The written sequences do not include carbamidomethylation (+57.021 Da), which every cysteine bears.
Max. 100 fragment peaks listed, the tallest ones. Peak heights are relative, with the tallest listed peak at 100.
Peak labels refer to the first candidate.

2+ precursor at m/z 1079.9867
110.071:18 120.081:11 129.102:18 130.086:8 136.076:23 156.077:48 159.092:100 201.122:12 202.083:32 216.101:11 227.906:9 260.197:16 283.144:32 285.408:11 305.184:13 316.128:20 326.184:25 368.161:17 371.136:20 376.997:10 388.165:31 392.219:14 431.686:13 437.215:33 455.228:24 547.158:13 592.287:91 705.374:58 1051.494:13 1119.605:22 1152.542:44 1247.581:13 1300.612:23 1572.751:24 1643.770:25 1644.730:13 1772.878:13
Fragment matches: 156.077: y1; 326.184: y3; 455.228: y4; 592.287: y5; 705.374: y6; 1051.494: y9; 1152.542: y10; 202.083: b2; 388.165: b3; 437.215: y4-H2O; 371.136: b3-NH3; 216.101: int NT; 316.128: int WE; 110.071: imm H; 120.081: imm F; 159.092: imm W
Peptide call: SNWEAGNTFTCSVLHEGLH (99%)
PTMs: only the fixed ones
Precursor error: +2.3 ppm
Share of listed intensity explained: 63%
Bond coverage: 9 of 18
Precursor neutral mass: 2157.959 Da
Termini: one end was not made by the enzyme
Residues whose order the peaks leave open: S1-N2, E4-F9, C11-V13, G17-L18

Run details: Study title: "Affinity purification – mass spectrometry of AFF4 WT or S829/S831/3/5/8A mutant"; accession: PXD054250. Source organism: Homo sapiens. Recorded for this sample: strain: HEK293T; material: cells; treatment: insulin; dose: 100 nM; time: 30 min; extract: anti-FLAG immunoprecipitation. enzyme=trypsin. Instrument: Orbitrap Fusion Lumos. The peak lists were processed by MaxQuant, which moves fragments of known charge to their 1+ m/z.